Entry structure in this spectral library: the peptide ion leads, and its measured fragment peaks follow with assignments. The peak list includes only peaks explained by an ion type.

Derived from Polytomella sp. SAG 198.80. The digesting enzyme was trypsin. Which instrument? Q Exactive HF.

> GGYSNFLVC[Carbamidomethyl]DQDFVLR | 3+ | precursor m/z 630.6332
120.081	23	immonium F
136.076	22	immonium Y
175.119	12	y1
271.177	4	y2-NH3
288.203	7	y2
349.149	7	int. SNF
387.272	7	y3
404.121	5	int. C[Carbamidomethyl]DQ
534.341	36	y4
649.367	50	y5
760.401	20	y6-NH3
777.418	46	y6
892.452	56	y7
1052.477	100	y8
Posterior probability: 0.99

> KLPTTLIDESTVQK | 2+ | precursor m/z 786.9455
129.102	8	y1-H2O
147.113	2	y1
171.113	2	int. PT-CO
199.107	2	int. PT
242.186	1	b2
258.144	5	y2-NH3
275.171	2	y2
282.145	5	int. PTT-H2O
300.156	3	int. PTT
329.183	1	int. TVQ
374.239	2	y3
413.241	7	int. LPTT
526.324	3	int. PTTLI
562.314	9	y5
666.355	12	y12^2
691.357	8	y6
806.390	32	y7
919.471	41	y8
1032.553	27	y9
1133.604	40	y10
1234.650	29	y11
1331.707	100	y12
Posterior probability: 0.99